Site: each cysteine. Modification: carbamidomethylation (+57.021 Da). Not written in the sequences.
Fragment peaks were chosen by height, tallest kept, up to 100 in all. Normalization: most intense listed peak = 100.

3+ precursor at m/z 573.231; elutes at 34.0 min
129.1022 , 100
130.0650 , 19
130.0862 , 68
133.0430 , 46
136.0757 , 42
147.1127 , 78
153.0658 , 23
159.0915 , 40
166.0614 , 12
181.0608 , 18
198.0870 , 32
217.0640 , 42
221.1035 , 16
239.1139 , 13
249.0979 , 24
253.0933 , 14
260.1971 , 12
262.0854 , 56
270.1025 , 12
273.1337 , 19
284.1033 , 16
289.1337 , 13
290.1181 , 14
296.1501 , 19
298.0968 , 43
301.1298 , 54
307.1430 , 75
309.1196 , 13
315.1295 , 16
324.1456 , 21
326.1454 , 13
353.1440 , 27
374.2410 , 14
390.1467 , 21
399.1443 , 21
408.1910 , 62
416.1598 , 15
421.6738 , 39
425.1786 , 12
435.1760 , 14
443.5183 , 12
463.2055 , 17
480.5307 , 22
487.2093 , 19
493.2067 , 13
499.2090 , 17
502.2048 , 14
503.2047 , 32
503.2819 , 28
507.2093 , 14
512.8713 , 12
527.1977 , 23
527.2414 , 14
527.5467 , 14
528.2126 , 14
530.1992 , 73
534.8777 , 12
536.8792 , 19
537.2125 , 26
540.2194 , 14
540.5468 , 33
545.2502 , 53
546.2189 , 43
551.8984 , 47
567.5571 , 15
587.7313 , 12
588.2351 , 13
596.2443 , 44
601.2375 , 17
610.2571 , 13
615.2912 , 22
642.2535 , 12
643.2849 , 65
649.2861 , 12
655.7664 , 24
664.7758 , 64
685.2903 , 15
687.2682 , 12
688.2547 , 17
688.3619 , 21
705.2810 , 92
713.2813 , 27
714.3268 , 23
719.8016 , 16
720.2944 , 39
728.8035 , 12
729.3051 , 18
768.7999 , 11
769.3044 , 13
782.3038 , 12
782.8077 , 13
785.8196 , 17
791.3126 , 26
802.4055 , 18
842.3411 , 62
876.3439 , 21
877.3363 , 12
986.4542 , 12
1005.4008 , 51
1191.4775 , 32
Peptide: M[Oxidation]NQHWYHCHTCK (confident, 99%)
Chemical formula: C72H100N24O20S3 | Monoisotopic mass: 1716.6708 Da | Intensity explained: 67% | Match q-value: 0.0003 | Protein match: Protein purity of essence (LOC113494523, A0A7E5VK81) | Position in protein: 1752-1763 | Species: Trichoplusia ni | Neutral mass: 1716.671 Da | Order taken from the database: none
Assignments:
ion	m/z
y1+	147.1127
y2+	307.1430
y3+	408.1910
y4+	545.2502
y5+	705.2810
y5++	353.1440
y6+	842.3411
y6++	421.6738
y7+	1005.4008
y7++	503.2047
y8+	1191.4775
y8++	596.2443
y9++	664.7758
y9+++	443.5183
y10++	728.8035
y11++	785.8196
b2+	262.0854
b3+	390.1467
b4+	527.1977
b5+	713.2813
b6+	876.3439
b7++	507.2093
y1-H2O+	129.1022
y1-NH3+	130.0862
y2-H2O+	289.1337
y2-NH3+	290.1181
y4-H2O+	527.2414
y5-H2O+	687.2682
y5-NH3+	688.2547
y8-NH3++	587.7313
y9-H2O++	655.7664
y10-H2O++	719.8016
y10-NH3++	720.2944
b2-CH4SO+	198.0870
b3-CH4SO+	326.1454
b4-CH4SO+	463.2055
b5-CH4SO+	649.2861
a4+	499.2090
a5+	685.2903
prec-CH4SO+++	551.8984
prec-NH3+++	567.5571
int. HT-H2O	221.1035
int. HT	239.1139
int. HC-CO	270.1025
int. YH-CO	273.1337
int. HW-CO	296.1501
int. HC	298.0968
int. YH	301.1298
int. HW	324.1456
int. CHT	399.1443
int. HWY	487.2093
imm(C(cam))	133.0430
imm(Y)	136.0757
imm(W)	159.0915
y8-NH3++ isotope	588.2351
y10++ isotope	729.3051

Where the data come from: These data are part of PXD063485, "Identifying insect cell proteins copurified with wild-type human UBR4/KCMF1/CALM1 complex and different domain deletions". Species: Trichoplusia ni. The sample: strain: High Five cells; material: purified recombinant human UBR4/KCMF1/CALM1 complex with copurified insect proteins; extract: HisTrap affinity and size-exclusion purification. Proteolysis was carried out with trypsin. Instrument and fragmentation method: Orbitrap Exploris 480, HCD.